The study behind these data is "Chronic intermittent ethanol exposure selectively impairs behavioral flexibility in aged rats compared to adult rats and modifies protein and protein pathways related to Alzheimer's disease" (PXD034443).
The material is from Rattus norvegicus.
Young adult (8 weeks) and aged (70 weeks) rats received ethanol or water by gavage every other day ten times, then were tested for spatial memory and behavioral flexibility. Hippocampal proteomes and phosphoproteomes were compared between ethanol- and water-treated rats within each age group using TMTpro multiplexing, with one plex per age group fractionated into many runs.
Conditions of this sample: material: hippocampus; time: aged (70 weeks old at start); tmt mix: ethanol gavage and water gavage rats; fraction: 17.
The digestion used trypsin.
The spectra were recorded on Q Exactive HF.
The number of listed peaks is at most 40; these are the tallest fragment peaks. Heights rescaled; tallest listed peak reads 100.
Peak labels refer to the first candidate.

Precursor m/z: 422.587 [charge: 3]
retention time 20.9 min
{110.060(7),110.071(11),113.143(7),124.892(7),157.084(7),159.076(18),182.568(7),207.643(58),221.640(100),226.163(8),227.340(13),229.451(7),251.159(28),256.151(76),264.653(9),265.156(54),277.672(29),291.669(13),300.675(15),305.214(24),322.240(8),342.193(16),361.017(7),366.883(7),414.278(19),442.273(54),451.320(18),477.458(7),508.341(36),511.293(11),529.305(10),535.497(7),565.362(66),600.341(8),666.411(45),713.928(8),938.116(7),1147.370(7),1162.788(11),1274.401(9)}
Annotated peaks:
m/z 451.320: y1 +K(+304.21)
m/z 226.163: y1^2
m/z 508.341: y2 +G
m/z 565.362: y3 +G
m/z 666.411: y4 +T
m/z 442.273: b1 +(+304.21)-H
m/z 221.640: b1^2
m/z 529.305: b2 +S
m/z 265.156: b2^2
m/z 600.341: b3 +A
m/z 300.675: b3^2
m/z 511.293: b2-H2O
m/z 256.151: b2-H2O^2
m/z 291.669: b3-H2O^2
m/z 342.193: b4-H2O^2
m/z 414.278: a1
m/z 159.076: internal SA
m/z 110.071: Imm-H
m/z 305.214: tag ion
Possible peptides: {"(+304.21)-HSATGGK(+304.21)": "almost certain"}
Formula: C42[13C]14H94N12[15N]4O16 | Protein: MAP7 domain-containing protein 2 (Map7d2, D4A4L4) | Residues: 409-415 | Species: Rattus norvegicus | Measured neutral mass: 1264.739 Da